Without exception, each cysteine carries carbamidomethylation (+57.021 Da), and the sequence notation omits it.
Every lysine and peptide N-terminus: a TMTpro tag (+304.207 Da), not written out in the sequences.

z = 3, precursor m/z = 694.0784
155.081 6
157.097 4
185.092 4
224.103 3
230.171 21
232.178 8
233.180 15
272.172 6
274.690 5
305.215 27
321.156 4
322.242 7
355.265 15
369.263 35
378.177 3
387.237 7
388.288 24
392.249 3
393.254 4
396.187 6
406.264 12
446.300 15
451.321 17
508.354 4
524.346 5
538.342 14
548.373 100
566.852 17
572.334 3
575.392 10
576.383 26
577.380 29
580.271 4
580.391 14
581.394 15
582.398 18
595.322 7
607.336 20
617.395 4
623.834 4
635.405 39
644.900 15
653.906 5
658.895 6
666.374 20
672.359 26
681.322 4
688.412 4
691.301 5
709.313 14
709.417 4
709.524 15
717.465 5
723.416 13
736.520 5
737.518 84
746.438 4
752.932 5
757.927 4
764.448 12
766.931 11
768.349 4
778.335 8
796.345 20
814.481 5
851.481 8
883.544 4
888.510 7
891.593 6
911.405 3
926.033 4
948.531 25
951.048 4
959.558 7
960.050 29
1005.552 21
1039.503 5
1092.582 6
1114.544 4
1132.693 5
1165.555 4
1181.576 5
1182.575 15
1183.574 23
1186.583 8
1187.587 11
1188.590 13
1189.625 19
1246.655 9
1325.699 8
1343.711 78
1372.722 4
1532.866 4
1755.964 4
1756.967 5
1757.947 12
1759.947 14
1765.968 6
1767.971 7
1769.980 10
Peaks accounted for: y1 +K (451.321), y2 +P (548.373), y2++ (274.690), y3 +S (635.405), y4 +E (764.448), y5 +S (851.481), y6 +P (948.531), y7 +G (1005.552), y8 +S (1092.582), y9++ +P (595.322), y10 +G (1246.655), y10++ (623.834), y11 +P (1343.711), y11++ (672.359), b1 +K (737.518), b1++ (369.263), b3 +PG (891.593), b3++ (446.300), b5++ +PS (538.342), b6 +G (1132.693), b6++ (566.852), b8++ +PS (658.895), b9++ +E (723.416), b10 +S (1532.866), b10++ (766.931), y3-H2O (617.395), y4-H2O (746.438), y11-H2O (1325.699), b10-H2O++ (757.927), a1 (709.524), PG internal (155.081), PS-CO internal (157.097), PS internal (185.092), PGPSG internal (396.187), cleaved tag (305.215)
Interpretation: KPGPSGPSESPK
Reliability: 99%
Modifications: only the fixed ones
Matched intensity: 51%
Bonds covered: 11 of 11
Source protein: Chromosome alignment-maintaining phosphoprotein 1 (CHAMP1, Q96JM3)
Taxon: Homo sapiens
Observed mass: 2079.213 Da

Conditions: Sampled organism(s): Homo sapiens. The sample: material: cells. Proteolysis: trypsin. Fragmentation by HCD.